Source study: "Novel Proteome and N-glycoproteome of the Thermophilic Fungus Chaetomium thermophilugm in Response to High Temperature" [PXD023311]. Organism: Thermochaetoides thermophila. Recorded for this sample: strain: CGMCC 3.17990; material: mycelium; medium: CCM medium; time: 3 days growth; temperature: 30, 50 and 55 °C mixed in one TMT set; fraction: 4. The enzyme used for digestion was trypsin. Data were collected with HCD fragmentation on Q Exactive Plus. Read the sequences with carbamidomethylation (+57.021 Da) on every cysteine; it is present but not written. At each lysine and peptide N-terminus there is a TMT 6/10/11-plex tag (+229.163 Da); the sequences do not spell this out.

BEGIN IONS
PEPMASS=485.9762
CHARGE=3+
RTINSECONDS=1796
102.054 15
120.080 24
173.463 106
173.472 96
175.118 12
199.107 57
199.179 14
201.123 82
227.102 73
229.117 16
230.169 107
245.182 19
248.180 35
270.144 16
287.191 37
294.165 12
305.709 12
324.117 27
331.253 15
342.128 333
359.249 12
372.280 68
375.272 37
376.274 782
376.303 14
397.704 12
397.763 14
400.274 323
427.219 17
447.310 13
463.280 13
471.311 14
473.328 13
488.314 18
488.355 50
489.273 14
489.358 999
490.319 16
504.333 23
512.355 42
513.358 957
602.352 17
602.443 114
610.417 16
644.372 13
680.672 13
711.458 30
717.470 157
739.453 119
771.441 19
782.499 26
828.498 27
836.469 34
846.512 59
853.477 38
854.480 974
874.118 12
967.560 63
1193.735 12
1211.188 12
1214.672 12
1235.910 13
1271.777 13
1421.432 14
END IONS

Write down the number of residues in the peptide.
Length: 9 residues.

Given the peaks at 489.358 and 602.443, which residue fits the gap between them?
Taking the difference yields 113.085, in agreement with leucine or isoleucine (L/I), residue mass 113.084.

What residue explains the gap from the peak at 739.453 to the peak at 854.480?
The distance between the peaks is 115.027, which fits the residue mass of aspartate (D), 115.027.

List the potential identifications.
GILPEDILK
Probability: 99%
Other possibilities: nothing close

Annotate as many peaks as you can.
376.27 = y1, 489.36 = y2, 245.18 = y2++, 602.44 = y3, 717.47 = y4, 846.51 = y5, 287.19 = b1, 400.27 = b2, 513.36 = b3, 610.42 = b4, 739.45 = b5, 854.48 = b6, 967.56 = b7, 359.25 = y1-NH3, 828.50 = y5-H2O, 463.28 = y6-H2O++, 836.47 = b6-H2O, 372.28 = a2, 711.46 = a5, 199.11 = internal PE-CO, 201.12 = internal DI-CO, 227.10 = internal PE, 229.12 = internal DI, 324.12 = internal PED-H2O, 342.13 = internal PED, 102.05 = immonium E, 230.17 = whole tag